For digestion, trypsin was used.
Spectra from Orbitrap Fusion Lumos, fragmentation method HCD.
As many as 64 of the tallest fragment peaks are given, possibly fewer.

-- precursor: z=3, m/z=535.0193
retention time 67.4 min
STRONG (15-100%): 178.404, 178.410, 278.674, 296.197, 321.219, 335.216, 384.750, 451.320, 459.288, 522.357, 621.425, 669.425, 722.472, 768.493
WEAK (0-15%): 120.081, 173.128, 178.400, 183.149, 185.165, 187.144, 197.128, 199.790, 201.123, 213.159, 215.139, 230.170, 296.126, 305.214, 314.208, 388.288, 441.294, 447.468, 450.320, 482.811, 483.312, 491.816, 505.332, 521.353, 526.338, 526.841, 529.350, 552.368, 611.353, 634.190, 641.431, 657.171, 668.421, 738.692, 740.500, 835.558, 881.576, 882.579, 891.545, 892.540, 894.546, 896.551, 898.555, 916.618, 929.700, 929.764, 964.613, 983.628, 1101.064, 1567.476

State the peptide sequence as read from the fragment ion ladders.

Precursor: m/z 535.0193; charge: 3+; neutral mass: 1602.036 Da.

y ions in order from the C-terminus, measured from water plus a proton (19.018):
y1 451.320: +432.302 = K(+304.21)
y2 522.357: +71.037 = A
y3 621.425: +99.068 = V
y4 722.472: +101.047 = T
y5 835.558: +113.086 = L/I
Last y ion to MH+: 767.49 = residues not identified by this step

b series, read from the N-terminus, starting from a proton (1.007):
b2 459.288: +458.281 = a gap that may be G + P, after taking off the terminal +304.21 (this step gives no order)
b4 669.425: +210.137 = a gap that may be L/I + P (this step gives no order)
b5 768.493: +99.068 = V
b6 881.576: +113.083 = L/I

Together the steps give [458.281 Da][210.137 Da]VLTVAK(tmtpro), with each open stretch written as its mass. Mass does not tell L from I, so L stands for either.

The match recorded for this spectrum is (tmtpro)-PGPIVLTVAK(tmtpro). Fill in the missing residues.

The gap of 458.281 is (tmtpro)-PG, calculated 458.281.
The gap of 210.137 is PI, calculated 210.137.
Calculated mass 1602.037 Da; observed 1602.036 Da.

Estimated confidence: confident, 99%
Peak assignments: internal TV-CO at 173.128, internal IV-CO at 185.165, internal LT-CO at 187.144, internal LT-H2O at 197.128, internal TV at 201.123, internal IV at 213.159, internal LT at 215.139, internal VLT-H2O at 296.197, whole tag at 305.214, internal VLT at 314.208, y1 at 451.320, b2 at 459.288, y2-NH3 at 505.332, y2 at 522.357, y3 at 621.425, a4 at 641.431, b4 at 669.425, y4 at 722.472, a5 at 740.500, b5 at 768.493, y5 at 835.558, b6 at 881.576, b6 13C at 882.579, y6-H2O at 916.618, b7-H2O at 964.613